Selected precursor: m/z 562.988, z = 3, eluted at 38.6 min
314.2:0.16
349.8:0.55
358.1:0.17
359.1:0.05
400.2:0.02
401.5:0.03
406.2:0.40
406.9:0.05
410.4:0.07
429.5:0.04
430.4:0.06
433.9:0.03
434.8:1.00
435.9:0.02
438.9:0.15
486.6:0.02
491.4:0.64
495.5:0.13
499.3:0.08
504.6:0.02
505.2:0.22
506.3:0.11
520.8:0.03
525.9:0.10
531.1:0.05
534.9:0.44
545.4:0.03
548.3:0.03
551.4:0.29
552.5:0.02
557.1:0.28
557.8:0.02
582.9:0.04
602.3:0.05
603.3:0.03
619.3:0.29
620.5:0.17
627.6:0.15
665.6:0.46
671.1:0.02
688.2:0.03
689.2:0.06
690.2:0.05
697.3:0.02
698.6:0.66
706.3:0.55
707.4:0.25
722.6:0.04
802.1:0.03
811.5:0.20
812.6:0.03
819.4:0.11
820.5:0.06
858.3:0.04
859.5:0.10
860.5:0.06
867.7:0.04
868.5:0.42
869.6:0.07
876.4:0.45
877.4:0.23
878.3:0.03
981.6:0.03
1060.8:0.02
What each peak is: 358.1 is y3 +NS[Dehydrated]R, 505.2 is y4 +F, 619.3 is y5 +N, 706.3 is y6 +S, 819.4 is y7 +L, 410.4 is y7^2+, 876.4 is y8 +G, 438.9 is y8^2+, 495.5 is y9^2+ +L, 400.2 is b2 +[TMT6plex]-GL, 499.3 is b3 +V, 314.2 is b4^2+ +Q, 698.6 is b5 +A, 349.8 is b5^2+, 811.5 is b6 +L, 406.2 is b6^2+, 868.5 is b7 +G, 434.8 is b7^2+, 981.6 is b8 +L, 491.4 is b8^2+, 534.9 is b9^2+ +S, 665.6 is b11^2+ +NF, 722.6 is b12^2+ +N, 525.9 is b9-H2O^2+, 557.1 is p-H2O^3+, 359.1 is y3 isotope, 707.4 is y6 isotope, 812.6 is b6 isotope, 820.5 is y7 isotope, 869.6 is b7 isotope, 877.4 is y8 isotope
Likeliest peptide: [TMT6plex]-GLVQALGLSNFNS[Dehydrated]R
Probability: 0.85
Elemental formula: C72[13C]4H124N21[15N]O21
Intensity explained: 82%
Bonds covered: 11 of 13
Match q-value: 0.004
Species: Homo sapiens
Measured neutral mass: 1685.942 Da

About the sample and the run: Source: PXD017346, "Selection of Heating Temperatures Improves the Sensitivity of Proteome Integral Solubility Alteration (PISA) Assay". In terms of species, the sample is from Homo sapiens. Experimental condition: material: cell line lysate. Digestion of the proteins employed trypsin. Measured on Orbitrap Fusion (CID). Low-resolution MS/MS; allow 0.5 m/z on fragment masses.